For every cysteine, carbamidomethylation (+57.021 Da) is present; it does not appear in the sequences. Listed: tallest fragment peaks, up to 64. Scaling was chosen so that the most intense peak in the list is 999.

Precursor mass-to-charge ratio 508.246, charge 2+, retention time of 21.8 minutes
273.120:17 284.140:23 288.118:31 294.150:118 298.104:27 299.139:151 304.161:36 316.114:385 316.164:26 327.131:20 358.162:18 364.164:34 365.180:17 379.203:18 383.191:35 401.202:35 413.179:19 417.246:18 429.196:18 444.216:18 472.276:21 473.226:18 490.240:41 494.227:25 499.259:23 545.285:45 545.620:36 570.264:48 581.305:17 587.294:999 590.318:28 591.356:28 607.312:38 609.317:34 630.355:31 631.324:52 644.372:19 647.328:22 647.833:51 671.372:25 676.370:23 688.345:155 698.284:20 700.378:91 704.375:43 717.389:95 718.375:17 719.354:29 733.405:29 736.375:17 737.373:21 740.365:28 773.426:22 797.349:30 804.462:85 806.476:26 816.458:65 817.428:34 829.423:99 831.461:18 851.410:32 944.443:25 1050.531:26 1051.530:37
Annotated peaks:
y2+ +ER: 304.161
y3+ +W: 490.240
y4+ +P: 587.294
y4++: 294.150
y5+ +I: 700.378
y6+ +E: 829.423
y7+ +D: 944.443
b3+ +ADE: 316.114
b4+ +I: 429.196
y4-NH3+: 570.264
b3-H2O+: 298.104
a3+: 288.118
a4+: 401.202
int PW: 284.140
int DEI: 358.162
int PWE: 413.179
Assignment: ADEIPWER, confident, 99%
Calculated monoisotopic mass: 1014.4771 Da
Backbone bonds with an ion: 6 of 7
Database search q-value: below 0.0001
Organism: Myxococcus xanthus
Measured neutral mass: 1014.477 Da
Residues whose order the peaks leave open: E7-R8
Another precursor seems to contribute: LLDKSNLQLDMTK (3+, m/z 506.95): y3+ 379.203, y4+ 494.227, y5+ 607.312, b6+ 671.372

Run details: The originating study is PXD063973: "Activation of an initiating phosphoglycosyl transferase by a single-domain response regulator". This sample is of Myxococcus xanthus DK 1622 origin. Cells grown exponentially in 1% CTT broth; whole-cell SLS lysis, trypsin digest and DIA, or biotin labelling, streptavidin pull-down and on-bead digest with DDA; nanoLC C18, Orbitrap Exploris 480, HCD. Digestion: trypsin. Mass spectrometer Orbitrap Exploris 480, fragmentation HCD.